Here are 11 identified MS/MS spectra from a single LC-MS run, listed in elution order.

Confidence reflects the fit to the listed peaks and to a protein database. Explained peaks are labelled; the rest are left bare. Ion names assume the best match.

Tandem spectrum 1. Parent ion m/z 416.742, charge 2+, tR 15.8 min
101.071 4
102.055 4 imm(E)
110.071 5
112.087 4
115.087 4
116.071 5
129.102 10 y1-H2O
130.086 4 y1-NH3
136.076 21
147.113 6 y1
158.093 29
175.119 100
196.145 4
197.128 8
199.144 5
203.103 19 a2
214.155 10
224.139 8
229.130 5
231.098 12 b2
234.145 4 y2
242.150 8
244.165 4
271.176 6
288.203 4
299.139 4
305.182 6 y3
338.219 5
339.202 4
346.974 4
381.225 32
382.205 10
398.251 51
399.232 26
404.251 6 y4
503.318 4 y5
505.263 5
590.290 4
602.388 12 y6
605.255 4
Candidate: TEVVVASK
Probability: 99%
Competing matches: -
Calculated monoisotopic mass: 831.4702 Da
Share of listed intensity explained: 18%
Protein's organism: Mycobacterium tuberculosis

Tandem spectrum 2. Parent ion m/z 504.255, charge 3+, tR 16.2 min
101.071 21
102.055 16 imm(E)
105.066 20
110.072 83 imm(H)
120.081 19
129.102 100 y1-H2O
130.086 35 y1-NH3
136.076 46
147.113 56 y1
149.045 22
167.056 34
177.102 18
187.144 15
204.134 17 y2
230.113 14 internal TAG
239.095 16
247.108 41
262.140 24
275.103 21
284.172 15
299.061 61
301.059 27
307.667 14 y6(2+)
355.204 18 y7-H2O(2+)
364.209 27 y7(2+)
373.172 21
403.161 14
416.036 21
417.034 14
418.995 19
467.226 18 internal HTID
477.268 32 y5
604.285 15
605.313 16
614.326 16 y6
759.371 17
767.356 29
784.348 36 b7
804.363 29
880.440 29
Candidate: STEHTIDIHTTAGK
Probability: 90%
Competing matches: -
Calculated monoisotopic mass: 1509.7423 Da
Share of listed intensity explained: 43%
Protein's organism: Mycobacterium tuberculosis

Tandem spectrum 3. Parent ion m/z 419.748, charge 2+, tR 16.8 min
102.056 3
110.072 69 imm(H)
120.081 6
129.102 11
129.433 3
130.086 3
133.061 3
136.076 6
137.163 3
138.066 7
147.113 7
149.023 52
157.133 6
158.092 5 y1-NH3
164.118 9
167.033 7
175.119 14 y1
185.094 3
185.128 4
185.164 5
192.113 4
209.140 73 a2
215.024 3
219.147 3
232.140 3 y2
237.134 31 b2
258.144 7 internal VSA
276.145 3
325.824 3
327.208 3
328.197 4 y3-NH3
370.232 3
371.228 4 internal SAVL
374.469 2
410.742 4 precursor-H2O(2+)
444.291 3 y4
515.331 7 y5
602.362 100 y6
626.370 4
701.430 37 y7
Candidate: HVSAVLGR
Probability: 99%
Competing matches: -
Calculated monoisotopic mass: 837.4821 Da
Share of listed intensity explained: 69%
Protein's organism: Mycobacterium tuberculosis

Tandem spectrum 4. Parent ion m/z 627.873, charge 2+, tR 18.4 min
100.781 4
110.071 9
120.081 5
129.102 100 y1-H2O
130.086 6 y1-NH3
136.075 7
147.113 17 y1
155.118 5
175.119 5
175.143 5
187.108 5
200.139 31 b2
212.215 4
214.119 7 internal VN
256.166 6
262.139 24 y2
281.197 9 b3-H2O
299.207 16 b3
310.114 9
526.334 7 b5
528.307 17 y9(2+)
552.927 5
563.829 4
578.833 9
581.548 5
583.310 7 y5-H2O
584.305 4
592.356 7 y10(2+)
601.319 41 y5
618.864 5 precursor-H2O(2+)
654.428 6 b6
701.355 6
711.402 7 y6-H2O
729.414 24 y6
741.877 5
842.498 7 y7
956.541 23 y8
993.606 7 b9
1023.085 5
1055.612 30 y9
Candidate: AKVNIKPLEDK
Probability: 99%
Competing matches: -
Calculated monoisotopic mass: 1253.7343 Da
Share of listed intensity explained: 79%
Protein's organism: Mycobacterium tuberculosis

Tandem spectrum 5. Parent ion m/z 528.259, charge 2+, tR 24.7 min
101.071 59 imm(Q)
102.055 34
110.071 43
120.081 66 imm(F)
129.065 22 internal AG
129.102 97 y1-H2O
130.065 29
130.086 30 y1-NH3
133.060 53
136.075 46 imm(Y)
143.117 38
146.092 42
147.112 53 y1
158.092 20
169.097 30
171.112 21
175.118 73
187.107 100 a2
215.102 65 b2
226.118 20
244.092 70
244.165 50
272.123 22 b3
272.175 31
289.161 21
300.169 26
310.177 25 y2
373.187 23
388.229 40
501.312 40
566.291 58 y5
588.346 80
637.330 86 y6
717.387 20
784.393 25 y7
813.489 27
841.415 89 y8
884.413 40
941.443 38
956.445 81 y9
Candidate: VDGFAGAQYK
Probability: 99%
Competing matches: -
Calculated monoisotopic mass: 1054.5084 Da
Share of listed intensity explained: 50%
Protein's organism: Mycobacterium tuberculosis

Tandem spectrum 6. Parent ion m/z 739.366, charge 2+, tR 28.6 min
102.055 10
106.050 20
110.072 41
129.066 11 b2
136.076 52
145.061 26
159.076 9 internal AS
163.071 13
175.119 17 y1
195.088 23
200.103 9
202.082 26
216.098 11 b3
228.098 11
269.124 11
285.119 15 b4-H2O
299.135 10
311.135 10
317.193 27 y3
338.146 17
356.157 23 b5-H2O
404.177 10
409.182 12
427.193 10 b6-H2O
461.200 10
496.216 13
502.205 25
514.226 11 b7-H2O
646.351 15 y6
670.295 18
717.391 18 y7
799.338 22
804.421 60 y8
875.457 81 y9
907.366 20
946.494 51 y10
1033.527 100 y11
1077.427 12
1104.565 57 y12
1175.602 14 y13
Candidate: GASSAASAASATIDAAR
Probability: 99%
Competing matches: -
Calculated monoisotopic mass: 1476.7168 Da
Share of listed intensity explained: 56%
Protein's organism: Mycobacterium tuberculosis

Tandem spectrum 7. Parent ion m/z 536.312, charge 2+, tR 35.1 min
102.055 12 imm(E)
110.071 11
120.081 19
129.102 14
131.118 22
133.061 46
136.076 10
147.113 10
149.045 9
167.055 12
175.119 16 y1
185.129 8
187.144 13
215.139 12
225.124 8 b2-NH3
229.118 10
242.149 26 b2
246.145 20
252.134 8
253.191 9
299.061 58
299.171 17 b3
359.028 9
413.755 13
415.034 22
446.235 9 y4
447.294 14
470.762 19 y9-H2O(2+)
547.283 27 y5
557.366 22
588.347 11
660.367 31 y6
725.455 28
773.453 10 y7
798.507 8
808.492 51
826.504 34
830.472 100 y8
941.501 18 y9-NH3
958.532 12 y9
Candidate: IQGLLTEAAR
Probability: 99%
Competing matches: -
Calculated monoisotopic mass: 1070.6084 Da
Share of listed intensity explained: 38%
Protein's organism: Mycobacterium tuberculosis

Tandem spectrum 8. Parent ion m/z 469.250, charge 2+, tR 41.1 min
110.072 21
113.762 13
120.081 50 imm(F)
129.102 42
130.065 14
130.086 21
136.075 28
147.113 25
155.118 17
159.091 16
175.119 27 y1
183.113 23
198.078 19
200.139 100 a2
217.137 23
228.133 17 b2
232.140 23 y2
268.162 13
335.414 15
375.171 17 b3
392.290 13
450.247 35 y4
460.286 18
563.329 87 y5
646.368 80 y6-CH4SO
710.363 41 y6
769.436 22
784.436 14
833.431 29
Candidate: NLM[Oxidation]LFAGR
Probability: 99%
Competing matches: -
Calculated monoisotopic mass: 936.4851 Da
Share of listed intensity explained: 55%
Protein's organism: Mycobacterium tuberculosis

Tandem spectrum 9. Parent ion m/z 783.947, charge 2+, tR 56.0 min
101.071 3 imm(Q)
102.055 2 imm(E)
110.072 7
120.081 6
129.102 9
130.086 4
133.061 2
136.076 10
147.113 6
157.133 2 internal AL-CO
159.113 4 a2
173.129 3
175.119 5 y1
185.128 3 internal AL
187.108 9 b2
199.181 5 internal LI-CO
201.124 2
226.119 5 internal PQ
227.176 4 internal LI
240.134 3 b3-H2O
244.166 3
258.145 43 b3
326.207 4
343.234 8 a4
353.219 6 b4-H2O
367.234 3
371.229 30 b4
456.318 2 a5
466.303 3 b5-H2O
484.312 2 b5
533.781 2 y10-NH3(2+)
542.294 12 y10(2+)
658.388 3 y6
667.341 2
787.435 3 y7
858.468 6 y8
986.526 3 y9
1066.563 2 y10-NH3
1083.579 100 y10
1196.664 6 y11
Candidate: SVALIPQAEAAVIER
Probability: 99%
Competing matches: -
Calculated monoisotopic mass: 1565.8777 Da
Share of listed intensity explained: 82%
Protein's organism: Mycobacterium tuberculosis

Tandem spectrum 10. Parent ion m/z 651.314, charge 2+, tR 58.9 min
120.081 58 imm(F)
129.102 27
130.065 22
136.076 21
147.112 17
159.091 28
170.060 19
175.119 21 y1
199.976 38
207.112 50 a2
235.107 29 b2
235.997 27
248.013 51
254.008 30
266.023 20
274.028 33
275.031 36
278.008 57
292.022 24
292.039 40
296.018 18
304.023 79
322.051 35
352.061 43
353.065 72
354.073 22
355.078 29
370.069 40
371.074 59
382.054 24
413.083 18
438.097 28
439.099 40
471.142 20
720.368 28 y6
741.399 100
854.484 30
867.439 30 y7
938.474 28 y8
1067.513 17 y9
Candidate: SFEAFTDVVMR
Probability: 99%
Competing matches: -
Calculated monoisotopic mass: 1300.6122 Da
Share of listed intensity explained: 19%
Protein's organism: Mycobacterium tuberculosis

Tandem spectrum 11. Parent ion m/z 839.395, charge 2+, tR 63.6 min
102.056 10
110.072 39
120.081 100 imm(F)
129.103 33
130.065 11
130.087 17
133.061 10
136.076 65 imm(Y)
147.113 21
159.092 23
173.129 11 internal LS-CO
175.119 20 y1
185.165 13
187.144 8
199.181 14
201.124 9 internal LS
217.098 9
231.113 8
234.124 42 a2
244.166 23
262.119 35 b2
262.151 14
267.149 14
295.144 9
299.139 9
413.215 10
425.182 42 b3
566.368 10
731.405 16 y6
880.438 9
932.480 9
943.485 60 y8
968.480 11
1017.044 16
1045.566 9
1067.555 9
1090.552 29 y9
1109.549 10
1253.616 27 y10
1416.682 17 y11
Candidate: NFYYFPDQLSIDR
Probability: 99%
Competing matches: -
Calculated monoisotopic mass: 1676.7835 Da
Share of listed intensity explained: 56%
Protein's organism: Mycobacterium tuberculosis

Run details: The study covers Homo sapiens and Mycobacterium tuberculosis H37Rv. Sample details: material: exhaled breath condensate; extract: total protein, trypsin digest. The digest was prepared with trypsin. These spectra were measured on Q Exactive HF-X.